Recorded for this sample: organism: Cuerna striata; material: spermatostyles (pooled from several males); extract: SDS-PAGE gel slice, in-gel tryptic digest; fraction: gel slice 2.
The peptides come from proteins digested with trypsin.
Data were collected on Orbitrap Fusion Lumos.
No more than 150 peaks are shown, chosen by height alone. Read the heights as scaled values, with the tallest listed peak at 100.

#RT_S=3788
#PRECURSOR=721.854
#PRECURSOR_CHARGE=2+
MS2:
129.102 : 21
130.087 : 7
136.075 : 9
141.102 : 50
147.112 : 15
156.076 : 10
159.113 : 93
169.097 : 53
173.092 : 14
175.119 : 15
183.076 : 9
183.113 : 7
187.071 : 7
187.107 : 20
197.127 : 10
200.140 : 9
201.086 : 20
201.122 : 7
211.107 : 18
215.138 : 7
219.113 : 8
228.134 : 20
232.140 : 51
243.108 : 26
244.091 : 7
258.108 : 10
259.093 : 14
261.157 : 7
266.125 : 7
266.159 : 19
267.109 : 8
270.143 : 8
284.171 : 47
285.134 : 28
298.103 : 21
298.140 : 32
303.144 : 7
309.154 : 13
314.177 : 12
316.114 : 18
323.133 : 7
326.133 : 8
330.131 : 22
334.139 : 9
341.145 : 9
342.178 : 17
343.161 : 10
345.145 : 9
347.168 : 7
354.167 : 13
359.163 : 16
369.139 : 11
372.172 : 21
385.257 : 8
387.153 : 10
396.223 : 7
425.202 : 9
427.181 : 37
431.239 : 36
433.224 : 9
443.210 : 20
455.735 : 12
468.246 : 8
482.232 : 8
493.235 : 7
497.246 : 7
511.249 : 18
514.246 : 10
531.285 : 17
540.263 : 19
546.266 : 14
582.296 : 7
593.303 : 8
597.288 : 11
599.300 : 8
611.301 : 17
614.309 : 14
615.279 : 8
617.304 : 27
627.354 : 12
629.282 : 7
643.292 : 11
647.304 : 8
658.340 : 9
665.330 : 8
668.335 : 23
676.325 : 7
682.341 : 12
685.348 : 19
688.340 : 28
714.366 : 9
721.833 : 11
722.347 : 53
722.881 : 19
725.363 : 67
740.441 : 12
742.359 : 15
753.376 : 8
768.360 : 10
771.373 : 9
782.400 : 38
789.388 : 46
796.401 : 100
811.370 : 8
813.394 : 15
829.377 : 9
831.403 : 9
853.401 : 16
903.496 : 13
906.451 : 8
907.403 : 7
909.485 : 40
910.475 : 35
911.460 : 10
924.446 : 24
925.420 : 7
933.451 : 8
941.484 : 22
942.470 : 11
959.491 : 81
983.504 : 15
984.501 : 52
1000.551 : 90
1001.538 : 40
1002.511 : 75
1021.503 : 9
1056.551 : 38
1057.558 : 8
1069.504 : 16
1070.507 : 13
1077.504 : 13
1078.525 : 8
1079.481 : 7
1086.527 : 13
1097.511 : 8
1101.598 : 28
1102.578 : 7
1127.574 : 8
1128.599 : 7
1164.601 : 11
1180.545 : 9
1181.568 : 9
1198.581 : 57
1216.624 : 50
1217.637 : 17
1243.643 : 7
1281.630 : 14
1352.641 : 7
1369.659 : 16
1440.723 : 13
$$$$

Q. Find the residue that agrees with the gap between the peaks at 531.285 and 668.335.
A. Between the peaks lies a gap of 137.050, matching histidine (H), for which the residue mass is 137.059.

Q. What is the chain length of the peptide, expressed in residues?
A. Length: 14 residues.

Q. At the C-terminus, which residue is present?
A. R (arginine).

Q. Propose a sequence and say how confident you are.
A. EADAFLAGHAIDGR (confidence 0.99)

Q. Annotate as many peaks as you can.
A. a2 173.092 | y1 175.119 | b2-H2O 183.076 | b2 201.086 | y2 232.140 | b3-H2O 298.103 | b3 316.114 | y3 347.168 | b4-H2O 369.139 | b4 387.153 | y5 531.285 | b12-H2O++ 597.288 | b6-H2O 629.282 | b6 647.304 | y6 668.335 | y7 725.363 | y8 796.401 | y9 909.485 | y10 1056.551 | y10 iso1 1057.558 | b11-H2O 1078.525 | y11 1127.574
Further peaks fit a co-eluting peptide: VQDTPYINQPLR/2 at m/z 722.38, with b2 228.134 | b3 343.161 | y5 627.354 | y6 740.441 | y7 903.496 | y8 1000.551 | y9 1101.598 | y10 1216.624